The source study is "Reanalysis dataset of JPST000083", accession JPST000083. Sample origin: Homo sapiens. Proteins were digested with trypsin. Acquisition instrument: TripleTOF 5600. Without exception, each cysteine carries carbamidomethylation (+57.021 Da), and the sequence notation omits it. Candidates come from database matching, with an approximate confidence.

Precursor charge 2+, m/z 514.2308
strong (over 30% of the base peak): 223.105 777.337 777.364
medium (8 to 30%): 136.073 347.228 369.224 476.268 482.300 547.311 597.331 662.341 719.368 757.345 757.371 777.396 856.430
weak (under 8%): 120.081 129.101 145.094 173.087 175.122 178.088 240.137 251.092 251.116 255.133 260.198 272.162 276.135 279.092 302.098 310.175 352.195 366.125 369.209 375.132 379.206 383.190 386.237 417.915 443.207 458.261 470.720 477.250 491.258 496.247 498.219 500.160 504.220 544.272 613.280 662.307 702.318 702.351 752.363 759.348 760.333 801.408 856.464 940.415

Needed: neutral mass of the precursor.
1026.447 Da, obtained as 2 × (m/z − 1.00728).

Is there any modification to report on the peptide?
Modifications to report: none.

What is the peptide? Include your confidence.
SYDDAESLK
Assignment confidence: 0.99

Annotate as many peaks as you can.
- Imm-Y, 136.07
- a2, 223.11
- y2, 260.20
- internal-DDA, 302.10
- y3, 347.23
- b3, 366.13
- y4-H2O, 458.26
- y8++, 470.72
- y4, 476.27
- y5, 547.31
- y6, 662.34
- y7-H2O, 759.35
- y7-NH3, 760.33
- y7, 777.36
- y8, 940.42

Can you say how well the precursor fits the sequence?
The expected m/z is 514.2326, making the error -3.4 ppm.